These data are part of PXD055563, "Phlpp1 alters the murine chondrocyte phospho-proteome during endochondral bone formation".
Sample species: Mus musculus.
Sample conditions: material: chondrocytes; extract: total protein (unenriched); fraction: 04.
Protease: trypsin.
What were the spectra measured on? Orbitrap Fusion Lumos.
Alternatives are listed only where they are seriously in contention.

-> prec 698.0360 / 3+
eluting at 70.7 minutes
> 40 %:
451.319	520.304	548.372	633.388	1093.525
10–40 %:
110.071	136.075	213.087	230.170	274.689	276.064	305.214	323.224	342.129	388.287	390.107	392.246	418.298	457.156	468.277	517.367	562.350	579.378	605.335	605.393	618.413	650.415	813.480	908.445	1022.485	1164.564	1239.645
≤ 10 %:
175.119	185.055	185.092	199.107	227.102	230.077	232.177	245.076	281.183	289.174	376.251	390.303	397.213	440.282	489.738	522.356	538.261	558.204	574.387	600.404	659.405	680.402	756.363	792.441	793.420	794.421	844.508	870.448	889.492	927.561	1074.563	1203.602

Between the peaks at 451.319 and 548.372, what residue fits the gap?
Measured gap 97.053 versus residue mass 97.053: a match to proline (P).

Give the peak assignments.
{"451.319": "y1 +K(+304.21)", "548.372": "y2 +P", "274.689": "y2²⁺", "792.441": "y4 +DE", "889.492": "y5 +P", "418.298": "b1 +(+304.21)-L", "517.367": "b2 +V", "618.413": "b3 +T", "844.508": "b5 +PE", "1074.563": "b7 +DD", "1203.602": "b8 +E", "659.405": "y3-H2O", "600.404": "b3-H2O", "390.303": "a1", "342.129": "int(PED)", "457.156": "int(PEDD)", "305.214": "cleaved tag"}

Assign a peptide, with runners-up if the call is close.
#1 (+304.21)-LVTPEDDEPDEPK(+304.21) - 99%
Probably co-isolated: (+304.21)-SQIC(+57.02)DNAALYAQK(+304.21), charge 3, m/z 697.38; its peaks: b2 520.304, y2 579.378, b3 633.388, y3 650.415, b4 793.420, y4 813.480, b5 908.445, b6 1022.485, b7 1093.525, b8 1164.564